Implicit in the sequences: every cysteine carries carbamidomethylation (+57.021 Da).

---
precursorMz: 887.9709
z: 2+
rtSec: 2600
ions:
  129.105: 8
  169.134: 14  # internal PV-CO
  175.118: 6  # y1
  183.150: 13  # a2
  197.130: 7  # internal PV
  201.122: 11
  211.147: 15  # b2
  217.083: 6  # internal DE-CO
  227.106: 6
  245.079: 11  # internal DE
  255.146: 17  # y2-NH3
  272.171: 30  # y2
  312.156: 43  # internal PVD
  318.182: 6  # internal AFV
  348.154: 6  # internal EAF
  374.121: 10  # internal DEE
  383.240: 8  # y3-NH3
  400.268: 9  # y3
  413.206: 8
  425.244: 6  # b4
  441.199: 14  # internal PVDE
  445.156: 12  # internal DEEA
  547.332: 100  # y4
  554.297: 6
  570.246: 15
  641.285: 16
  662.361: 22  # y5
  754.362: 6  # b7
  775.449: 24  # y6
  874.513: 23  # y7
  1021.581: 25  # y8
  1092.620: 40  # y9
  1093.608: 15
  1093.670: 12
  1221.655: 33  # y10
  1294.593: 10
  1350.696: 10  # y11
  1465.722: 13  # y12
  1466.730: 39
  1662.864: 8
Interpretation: LPVDEEAFVIDFKPR
Probability correct: 0.99
Modified residues: none | Elemental formula: C83H127N19O24 | Calculated mass: 1773.9301 Da | Error: -1.6 ppm | Source protein: Peptidylglycine alpha-amidating monooxygenase (PAM, G1SFR5) | Position in protein: 82-96 | Protein's organism: Oryctolagus cuniculus | Residues whose order the peaks leave open: L1-P2

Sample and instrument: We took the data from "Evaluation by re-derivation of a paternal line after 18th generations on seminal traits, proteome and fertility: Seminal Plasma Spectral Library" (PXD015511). The sample comes from Oryctolagus cuniculus. Experimental condition: strain: paternal line R; material: seminal plasma; extract: 1D SDS-PAGE gel slices, in-gel trypsin digest. Proteolysis was carried out with trypsin. Spectrometer: TripleTOF 5600.